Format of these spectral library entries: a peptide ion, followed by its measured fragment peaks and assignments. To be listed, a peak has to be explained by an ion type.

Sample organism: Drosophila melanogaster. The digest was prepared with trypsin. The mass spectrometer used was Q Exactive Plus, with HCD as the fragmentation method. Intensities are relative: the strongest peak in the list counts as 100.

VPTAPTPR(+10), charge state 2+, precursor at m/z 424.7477
70.066: 62 = imm P
72.082: 55 = imm V
74.061: 14 = imm T
169.134: 20 = a2
185.128: 8 = y1
197.129: 15 = b2
240.644: 14 = y4^2+
252.135: 8 = PTA-18 internal
270.145: 6 = PTA internal
375.213: 100 = y7^2+
480.281: 32 = y4
551.319: 17 = y5
652.366: 27 = y6
749.419: 5 = y7
Chance of being right: 0.99

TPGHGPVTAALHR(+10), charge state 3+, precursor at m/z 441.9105
110.072: 100 = imm H
171.113: 25 = a2
185.128: 54 = y1
253.658: 18 = y4^2+
289.176: 19 = y5^2+
314.664: 13 = b7-18^2+
322.187: 38 = y2
323.669: 15 = b7^2+
339.701: 14 = y6^2+
365.188: 18 = b8-18^2+
408.227: 20 = y12^3+
435.271: 42 = y3
506.308: 68 = y4
534.801: 12 = y10^2+
577.345: 51 = y5
611.838: 12 = y12^2+
646.332: 12 = b7
678.393: 43 = y6
Chance of being right: 0.99

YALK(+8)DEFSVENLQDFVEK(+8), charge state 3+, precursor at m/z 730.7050
155.127: 17 = y1
201.124: 9 = VE-28 internal
207.113: 25 = a2
226.082: 11 = EN-18 internal
229.119: 11 = VE internal
235.108: 31 = b2
244.093: 15 = EN internal
266.159: 15 = y2-18
284.170: 22 = y2
383.238: 19 = y3
436.265: 100 = ALK(+8)D internal
472.734: 16 = b8-18^2+
530.307: 24 = y4
645.334: 53 = y5
709.359: 14 = b12^2+
725.026: 9 = precursor-17^3+
728.371: 26 = b6
755.380: 11 = y6-18
756.367: 29 = y6-17
773.393: 92 = y6
875.440: 25 = b7
886.477: 44 = y7
944.461: 50 = b8-18
962.472: 71 = b8
983.493: 17 = y8-17
1000.520: 74 = y8
1043.528: 11 = b9-18
1061.541: 36 = b9
1111.550: 14 = y9-18
1112.540: 35 = y9-17
1129.562: 55 = y9
1190.583: 18 = b10
1304.628: 13 = b11
Chance of being right: 0.99